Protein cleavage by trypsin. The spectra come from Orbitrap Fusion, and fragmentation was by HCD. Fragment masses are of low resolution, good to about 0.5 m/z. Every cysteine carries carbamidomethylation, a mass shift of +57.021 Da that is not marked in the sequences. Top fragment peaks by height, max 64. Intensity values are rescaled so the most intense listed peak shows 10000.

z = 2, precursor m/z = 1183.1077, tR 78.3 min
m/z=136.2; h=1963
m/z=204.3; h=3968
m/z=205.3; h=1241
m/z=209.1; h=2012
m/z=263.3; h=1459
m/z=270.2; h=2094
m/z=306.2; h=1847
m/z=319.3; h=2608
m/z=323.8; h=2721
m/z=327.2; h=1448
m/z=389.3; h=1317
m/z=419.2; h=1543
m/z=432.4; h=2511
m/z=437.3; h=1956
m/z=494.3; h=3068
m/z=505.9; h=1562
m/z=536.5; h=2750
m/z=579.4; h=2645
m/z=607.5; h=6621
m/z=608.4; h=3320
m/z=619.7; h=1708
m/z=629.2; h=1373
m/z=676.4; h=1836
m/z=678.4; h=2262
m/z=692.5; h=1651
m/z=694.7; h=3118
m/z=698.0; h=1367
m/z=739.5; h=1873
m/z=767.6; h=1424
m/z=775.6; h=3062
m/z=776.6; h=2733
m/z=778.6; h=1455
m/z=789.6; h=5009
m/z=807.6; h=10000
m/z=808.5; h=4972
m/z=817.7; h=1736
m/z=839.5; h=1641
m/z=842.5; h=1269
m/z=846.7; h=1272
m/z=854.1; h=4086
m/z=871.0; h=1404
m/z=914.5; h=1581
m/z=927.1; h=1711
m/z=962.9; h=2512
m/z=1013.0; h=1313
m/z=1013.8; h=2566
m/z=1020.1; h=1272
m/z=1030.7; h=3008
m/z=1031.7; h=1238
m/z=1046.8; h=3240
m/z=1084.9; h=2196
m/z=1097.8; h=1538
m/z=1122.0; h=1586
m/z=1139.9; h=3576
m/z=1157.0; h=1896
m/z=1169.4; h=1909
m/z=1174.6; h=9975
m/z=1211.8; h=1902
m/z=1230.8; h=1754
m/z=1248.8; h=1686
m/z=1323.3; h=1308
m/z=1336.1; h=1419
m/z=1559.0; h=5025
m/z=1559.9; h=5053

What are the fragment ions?
204.3 is y2, 319.3 is y3, 432.4 is y4, 579.4 is y5, 678.4 is y6, 775.6 is y7, 846.7 is y8, 1030.7 is y10, 1559.0 is y16, 437.3 is b4, 494.3 is b5, 607.5 is b6, 807.6 is b8, 1248.8 is b13, 306.2 is b3-H2O, 676.4 is b7-H2O, 789.6 is b8-H2O, 1230.8 is b13-H2O, 1174.6 is p-H2O++, 608.4 is b6 13C, 808.5 is b8 13C, 1031.7 is y10 13C, 1559.9 is y16 13C

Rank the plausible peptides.
HADIGISLPGTGESPSAPVFIDGK [high, 99%]

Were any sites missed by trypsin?
The peptide contains none.

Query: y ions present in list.
y2, y3, y4, y5, y6, y7, y8, y10 and y16.